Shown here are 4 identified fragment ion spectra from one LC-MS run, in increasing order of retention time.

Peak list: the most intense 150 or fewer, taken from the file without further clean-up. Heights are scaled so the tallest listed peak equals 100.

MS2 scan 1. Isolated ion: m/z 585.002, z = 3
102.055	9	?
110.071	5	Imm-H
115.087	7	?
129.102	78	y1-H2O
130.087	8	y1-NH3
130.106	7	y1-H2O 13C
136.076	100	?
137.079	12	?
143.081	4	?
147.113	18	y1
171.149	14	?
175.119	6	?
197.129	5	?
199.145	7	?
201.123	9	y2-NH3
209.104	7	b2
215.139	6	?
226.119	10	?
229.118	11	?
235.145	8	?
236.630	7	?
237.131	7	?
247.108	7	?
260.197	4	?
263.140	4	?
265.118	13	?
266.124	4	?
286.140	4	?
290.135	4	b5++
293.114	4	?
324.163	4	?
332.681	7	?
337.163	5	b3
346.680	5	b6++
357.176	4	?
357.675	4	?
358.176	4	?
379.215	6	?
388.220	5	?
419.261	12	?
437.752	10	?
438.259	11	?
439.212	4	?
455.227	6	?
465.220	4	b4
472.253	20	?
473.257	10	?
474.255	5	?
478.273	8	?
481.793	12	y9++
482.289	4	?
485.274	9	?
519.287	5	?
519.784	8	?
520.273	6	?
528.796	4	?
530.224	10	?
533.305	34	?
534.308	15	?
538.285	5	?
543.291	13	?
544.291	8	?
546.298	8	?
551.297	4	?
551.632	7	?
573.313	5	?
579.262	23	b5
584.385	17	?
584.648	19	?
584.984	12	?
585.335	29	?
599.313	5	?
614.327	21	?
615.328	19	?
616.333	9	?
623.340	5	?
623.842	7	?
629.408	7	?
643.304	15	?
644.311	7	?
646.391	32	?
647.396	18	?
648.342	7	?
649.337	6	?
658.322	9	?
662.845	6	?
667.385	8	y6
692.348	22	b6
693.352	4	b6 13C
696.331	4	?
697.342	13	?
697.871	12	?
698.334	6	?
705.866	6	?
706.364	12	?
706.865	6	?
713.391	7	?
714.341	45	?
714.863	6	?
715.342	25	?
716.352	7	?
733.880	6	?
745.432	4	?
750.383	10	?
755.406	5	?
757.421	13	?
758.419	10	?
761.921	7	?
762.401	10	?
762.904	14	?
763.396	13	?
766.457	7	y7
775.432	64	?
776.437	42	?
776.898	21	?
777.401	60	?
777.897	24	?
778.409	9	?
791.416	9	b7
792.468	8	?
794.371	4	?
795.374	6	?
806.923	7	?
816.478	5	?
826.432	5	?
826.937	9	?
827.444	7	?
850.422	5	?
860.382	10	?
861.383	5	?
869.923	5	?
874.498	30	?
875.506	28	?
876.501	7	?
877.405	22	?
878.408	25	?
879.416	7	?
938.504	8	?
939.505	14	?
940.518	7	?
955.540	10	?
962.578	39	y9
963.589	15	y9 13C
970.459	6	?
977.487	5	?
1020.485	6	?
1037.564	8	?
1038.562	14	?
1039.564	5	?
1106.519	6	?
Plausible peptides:
- AHQQNIVPVVHQALAK (90%)
Theoretical neutral mass: 1751.9795 Da
Share of listed intensity explained: 16%
Stretches of unproven order: A1-H2, P8-V9, H11-A15
Further peaks fit a co-eluting peptide: DNKGDLAYVEINGSKK, 3+, precursor 584.30. Ions: 419.26 -> y4 | 530.22 -> b5 | 533.31 -> y5 | 643.30 -> b6 | 646.39 -> y6 | 714.34 -> b7 | 775.43 -> y7 | 874.50 -> y8 | 877.41 -> b8 | 1037.56 -> y9

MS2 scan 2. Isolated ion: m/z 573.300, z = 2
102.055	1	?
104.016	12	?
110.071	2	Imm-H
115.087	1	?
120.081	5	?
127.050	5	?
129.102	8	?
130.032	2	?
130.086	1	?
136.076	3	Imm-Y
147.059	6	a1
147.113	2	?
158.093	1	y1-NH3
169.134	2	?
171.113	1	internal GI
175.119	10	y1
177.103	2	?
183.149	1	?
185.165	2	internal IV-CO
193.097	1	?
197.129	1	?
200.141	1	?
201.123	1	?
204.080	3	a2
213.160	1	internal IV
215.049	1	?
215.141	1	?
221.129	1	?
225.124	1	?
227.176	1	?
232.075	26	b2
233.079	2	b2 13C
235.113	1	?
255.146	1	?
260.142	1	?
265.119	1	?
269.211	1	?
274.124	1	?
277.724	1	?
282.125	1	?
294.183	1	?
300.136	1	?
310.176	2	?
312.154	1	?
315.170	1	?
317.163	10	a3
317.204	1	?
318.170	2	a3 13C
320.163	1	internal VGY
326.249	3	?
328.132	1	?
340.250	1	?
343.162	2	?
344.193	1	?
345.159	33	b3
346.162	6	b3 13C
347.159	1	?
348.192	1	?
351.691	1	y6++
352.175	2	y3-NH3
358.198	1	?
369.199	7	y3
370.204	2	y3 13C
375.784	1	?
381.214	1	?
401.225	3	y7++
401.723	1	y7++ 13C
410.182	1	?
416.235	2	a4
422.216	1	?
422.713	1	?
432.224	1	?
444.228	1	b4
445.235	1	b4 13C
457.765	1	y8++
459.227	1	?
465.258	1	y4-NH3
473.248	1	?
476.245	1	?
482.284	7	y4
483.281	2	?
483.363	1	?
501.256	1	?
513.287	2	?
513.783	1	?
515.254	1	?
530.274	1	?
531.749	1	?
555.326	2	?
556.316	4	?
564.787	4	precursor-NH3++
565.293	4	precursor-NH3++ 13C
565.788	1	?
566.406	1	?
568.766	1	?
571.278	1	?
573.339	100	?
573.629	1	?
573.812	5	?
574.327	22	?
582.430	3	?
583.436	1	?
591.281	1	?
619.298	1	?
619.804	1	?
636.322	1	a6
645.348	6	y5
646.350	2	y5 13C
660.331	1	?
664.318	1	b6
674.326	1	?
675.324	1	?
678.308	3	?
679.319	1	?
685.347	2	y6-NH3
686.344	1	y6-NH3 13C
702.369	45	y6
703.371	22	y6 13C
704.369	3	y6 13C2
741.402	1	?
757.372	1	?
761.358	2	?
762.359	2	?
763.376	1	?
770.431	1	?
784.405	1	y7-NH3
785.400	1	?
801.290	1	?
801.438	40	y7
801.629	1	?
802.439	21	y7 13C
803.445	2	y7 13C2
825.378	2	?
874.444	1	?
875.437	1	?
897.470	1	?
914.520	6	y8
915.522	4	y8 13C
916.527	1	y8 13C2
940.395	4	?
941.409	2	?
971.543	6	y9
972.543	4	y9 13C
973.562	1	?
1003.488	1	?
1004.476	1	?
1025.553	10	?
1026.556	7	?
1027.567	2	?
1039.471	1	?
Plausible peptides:
- C[+71.0371]GIVGYIGHR (90%)
Further peaks fit a co-eluting peptide: KKIIVPVDFSDQSNK, 3+, precursor 573.32. Ions: 147.11 -> y1 | 476.25 -> y4 | 483.36 -> b4 | 678.31 -> y6 | 825.38 -> y7 | 1039.47 -> y9

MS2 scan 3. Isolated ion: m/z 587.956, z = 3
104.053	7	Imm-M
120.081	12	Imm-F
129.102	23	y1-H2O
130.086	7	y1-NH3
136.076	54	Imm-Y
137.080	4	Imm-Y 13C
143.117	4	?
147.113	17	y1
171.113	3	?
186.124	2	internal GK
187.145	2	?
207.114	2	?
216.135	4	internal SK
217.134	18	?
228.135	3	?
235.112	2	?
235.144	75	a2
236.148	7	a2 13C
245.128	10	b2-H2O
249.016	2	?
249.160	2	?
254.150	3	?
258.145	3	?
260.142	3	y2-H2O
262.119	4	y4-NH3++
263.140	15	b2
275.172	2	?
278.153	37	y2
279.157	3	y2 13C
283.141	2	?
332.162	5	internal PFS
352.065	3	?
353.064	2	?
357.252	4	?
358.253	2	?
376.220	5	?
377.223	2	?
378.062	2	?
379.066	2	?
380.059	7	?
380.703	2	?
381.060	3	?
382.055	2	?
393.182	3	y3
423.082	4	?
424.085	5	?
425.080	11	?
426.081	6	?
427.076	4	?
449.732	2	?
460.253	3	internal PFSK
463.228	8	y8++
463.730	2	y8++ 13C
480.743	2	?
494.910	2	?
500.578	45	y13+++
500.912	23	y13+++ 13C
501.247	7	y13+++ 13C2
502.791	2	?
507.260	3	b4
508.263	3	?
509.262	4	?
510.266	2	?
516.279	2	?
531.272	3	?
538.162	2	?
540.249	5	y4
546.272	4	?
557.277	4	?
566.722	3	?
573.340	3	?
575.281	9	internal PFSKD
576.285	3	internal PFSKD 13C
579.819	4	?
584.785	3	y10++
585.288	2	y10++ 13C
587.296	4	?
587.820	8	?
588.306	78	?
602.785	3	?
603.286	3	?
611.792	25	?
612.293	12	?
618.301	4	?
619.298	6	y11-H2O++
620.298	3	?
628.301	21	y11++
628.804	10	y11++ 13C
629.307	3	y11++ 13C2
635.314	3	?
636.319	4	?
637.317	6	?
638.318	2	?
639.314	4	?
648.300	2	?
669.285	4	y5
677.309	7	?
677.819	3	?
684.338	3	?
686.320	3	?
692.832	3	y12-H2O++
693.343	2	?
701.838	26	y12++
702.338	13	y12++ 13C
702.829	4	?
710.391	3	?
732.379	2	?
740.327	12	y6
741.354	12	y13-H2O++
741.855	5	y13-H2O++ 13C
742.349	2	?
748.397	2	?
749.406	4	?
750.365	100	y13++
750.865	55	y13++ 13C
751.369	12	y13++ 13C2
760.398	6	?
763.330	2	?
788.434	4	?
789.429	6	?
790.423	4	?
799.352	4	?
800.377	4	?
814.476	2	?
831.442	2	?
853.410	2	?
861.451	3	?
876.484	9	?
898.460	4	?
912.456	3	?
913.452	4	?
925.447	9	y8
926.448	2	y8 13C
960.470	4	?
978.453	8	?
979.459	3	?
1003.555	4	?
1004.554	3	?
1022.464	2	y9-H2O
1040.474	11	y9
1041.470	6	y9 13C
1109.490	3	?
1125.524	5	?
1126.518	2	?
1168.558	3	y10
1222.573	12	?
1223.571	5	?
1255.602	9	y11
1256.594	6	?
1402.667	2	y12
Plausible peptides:
- YVPFSKDGKAEFDMK (99%)
Theoretical neutral mass: 1760.8444 Da
Share of listed intensity explained: 61%
Stretches of unproven order: Y1-V2, G8-K9

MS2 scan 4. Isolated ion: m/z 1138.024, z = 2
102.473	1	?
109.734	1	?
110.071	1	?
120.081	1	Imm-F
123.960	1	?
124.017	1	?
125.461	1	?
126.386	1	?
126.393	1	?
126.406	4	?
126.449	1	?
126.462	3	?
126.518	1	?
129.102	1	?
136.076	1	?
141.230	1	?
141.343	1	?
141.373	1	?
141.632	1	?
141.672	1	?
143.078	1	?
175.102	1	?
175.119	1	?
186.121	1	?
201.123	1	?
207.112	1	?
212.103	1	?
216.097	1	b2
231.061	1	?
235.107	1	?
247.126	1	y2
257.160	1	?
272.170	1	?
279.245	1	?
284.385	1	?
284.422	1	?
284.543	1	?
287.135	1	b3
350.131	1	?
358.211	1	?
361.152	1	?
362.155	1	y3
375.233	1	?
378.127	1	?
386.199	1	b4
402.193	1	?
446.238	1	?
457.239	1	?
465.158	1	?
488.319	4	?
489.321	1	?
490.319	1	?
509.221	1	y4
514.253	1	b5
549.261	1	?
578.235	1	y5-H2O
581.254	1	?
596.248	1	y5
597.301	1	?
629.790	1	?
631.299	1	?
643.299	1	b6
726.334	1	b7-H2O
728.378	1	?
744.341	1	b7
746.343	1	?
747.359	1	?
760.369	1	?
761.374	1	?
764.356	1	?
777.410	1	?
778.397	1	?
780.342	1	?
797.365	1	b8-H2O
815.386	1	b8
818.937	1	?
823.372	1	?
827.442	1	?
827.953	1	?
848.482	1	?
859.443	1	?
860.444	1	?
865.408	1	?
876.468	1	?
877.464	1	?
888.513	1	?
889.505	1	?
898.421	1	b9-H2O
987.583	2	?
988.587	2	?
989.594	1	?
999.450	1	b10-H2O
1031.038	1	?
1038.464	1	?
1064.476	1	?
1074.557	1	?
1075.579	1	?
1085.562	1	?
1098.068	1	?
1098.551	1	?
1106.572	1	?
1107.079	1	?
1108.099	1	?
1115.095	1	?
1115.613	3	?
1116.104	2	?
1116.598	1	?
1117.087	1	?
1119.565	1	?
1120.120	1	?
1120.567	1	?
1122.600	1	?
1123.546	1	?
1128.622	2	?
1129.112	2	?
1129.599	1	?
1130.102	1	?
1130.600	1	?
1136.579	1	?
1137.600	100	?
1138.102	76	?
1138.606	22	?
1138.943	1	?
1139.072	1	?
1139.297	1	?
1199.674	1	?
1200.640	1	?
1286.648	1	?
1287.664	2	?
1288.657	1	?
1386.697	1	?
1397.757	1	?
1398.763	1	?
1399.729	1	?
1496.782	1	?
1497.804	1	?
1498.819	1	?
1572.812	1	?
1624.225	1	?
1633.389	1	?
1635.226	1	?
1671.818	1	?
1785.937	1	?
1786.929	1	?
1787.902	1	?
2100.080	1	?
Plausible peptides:
- TNAVQETATTNSFTNVSFDDI (90%)
Theoretical neutral mass: 2274.0288 Da
Share of listed intensity explained: 1%
Stretches of unproven order: T1-N2, T9-V16, D20-I21

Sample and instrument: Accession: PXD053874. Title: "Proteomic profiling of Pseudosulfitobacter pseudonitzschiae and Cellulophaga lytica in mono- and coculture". Species in the dataset: Cellulophaga lytica and Pseudosulfitobacter pseudonitzschiae. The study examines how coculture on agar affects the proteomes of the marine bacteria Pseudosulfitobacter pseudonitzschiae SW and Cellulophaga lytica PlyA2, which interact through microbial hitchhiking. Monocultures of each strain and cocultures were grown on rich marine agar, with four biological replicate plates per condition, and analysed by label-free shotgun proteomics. Experimental condition: material: cells from agar colonies; medium: RMAR agar (1.2% agar). Proteins were digested with trypsin. Data were collected with HCD fragmentation on Orbitrap Exploris 480.